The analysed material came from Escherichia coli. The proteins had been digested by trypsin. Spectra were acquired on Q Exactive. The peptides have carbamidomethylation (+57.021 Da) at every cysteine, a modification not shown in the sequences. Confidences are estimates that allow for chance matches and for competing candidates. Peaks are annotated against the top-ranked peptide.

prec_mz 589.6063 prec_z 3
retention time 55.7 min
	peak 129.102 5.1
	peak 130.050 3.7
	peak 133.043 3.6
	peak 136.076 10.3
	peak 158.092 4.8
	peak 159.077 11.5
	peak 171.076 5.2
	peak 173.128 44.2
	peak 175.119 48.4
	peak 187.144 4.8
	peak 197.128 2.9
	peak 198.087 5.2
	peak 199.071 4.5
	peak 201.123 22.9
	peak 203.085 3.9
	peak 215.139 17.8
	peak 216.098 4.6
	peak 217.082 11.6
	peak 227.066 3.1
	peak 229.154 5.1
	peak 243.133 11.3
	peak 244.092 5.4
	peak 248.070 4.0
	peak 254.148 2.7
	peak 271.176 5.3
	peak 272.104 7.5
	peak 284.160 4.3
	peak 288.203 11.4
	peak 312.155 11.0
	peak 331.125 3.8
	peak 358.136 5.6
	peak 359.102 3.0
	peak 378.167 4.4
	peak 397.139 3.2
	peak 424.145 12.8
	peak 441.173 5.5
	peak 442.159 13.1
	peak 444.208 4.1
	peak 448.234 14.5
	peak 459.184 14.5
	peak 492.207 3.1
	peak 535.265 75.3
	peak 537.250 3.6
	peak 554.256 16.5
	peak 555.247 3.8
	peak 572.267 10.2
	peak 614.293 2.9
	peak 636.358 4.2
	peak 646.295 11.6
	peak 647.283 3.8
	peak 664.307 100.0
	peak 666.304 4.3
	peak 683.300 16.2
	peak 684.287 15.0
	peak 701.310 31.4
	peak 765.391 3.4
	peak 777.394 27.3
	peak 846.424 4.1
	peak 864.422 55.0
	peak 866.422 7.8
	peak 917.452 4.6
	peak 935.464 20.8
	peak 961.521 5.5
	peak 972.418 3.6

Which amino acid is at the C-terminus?
Arginine, i.e. R.

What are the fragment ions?
175.119 is y1; 288.203 is y2; 448.234 is y3; 535.265 is y4; 664.307 is y5; 777.394 is y6; 864.422 is y7; 935.464 is y8; 244.092 is b2; 358.136 is b3; 459.184 is b4; 572.267 is b5; 701.310 is b6; 158.092 is y1-NH3; 271.176 is y2-NH3; 646.295 is y5-H2O; 647.283 is y5-NH3; 846.424 is y7-H2O; 917.452 is y8-H2O; 227.066 is b2-NH3; 441.173 is b4-H2O; 442.159 is b4-NH3; 554.256 is b5-H2O; 555.247 is b5-NH3; 683.300 is b6-H2O; 684.287 is b6-NH3; 972.418 is b9-H2O; 216.098 is a2; 159.077 is int(AS); 173.128 is int(SL-CO); 187.144 is int(TI-CO); 197.128 is int(TI-H2O); 199.071 is int(ES-H2O); 201.123 is int(SL); 203.085 is int(MA); 215.139 is int(TI); 217.082 is int(ES); 243.133 is int(IE); 248.070 is int(SC); 331.125 is int(DNT); 444.208 is int(DNTI); 133.043 is imm C(cam)

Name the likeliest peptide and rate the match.
QDNTIEMASLESCIR - 99%

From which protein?
Glutamine--tRNA ligase (glnS, Q8X9H8), residues 319 to 333.